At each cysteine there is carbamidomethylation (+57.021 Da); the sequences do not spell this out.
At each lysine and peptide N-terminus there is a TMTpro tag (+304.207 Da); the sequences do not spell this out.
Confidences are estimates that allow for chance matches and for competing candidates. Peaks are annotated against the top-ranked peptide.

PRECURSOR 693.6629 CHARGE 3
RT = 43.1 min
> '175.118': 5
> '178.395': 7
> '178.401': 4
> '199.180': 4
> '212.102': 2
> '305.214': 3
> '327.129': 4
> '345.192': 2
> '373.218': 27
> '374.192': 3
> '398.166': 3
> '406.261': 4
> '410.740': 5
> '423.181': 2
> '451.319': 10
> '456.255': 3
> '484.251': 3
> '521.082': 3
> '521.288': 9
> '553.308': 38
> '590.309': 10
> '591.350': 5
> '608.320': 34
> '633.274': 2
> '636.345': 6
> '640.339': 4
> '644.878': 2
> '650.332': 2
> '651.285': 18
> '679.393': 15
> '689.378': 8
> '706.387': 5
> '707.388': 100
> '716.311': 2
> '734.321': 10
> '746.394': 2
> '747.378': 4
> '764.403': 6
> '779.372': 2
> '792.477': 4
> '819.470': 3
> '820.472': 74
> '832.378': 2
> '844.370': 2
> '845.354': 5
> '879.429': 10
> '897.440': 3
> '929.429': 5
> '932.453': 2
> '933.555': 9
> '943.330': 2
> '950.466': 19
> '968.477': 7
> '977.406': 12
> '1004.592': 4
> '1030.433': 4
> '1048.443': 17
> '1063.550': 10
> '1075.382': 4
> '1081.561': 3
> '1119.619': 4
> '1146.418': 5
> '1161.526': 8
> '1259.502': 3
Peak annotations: 175.118 -> y1; 373.218 -> y3; 651.285 -> y5; 1075.382 -> y8; 1146.418 -> y9; 1259.502 -> y10; 406.261 -> b1; 521.288 -> b2; 608.320 -> b3; 707.388 -> b4; 820.472 -> b5; 933.555 -> b6; 1004.592 -> b7; 1119.619 -> b8; 456.255 -> y4-H3PO4; 553.308 -> y5-H3PO4; 633.274 -> y5-H2O; 734.321 -> y6-H3PO4; 943.330 -> y7-NH3; 977.406 -> y8-H3PO4; 1048.443 -> y9-H3PO4; 1161.526 -> y10-H3PO4; 590.309 -> b3-H2O; 689.378 -> b4-H2O; 679.393 -> a4; 792.477 -> a5; 305.214 -> intact tag
Top candidate: TDSVIIADQT[Phospho]PT[Phospho]PTR
Assignment confidence: secure
Other candidates: none
Bonds covered: 11 of 14
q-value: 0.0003
Species: Homo sapiens
Observed mass: 2077.967 Da
Order taken from the database: Q9-T10, P11-T12, P13-T14

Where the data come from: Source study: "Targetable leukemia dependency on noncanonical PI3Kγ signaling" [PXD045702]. The biological material was derived from Homo sapiens. Experimental condition: extract: phosphopeptide enrichment (Fe-NTA). Digestion was done with trypsin. The peptide ions were fragmented by HCD; the mass spectrometer was Orbitrap Fusion Lumos.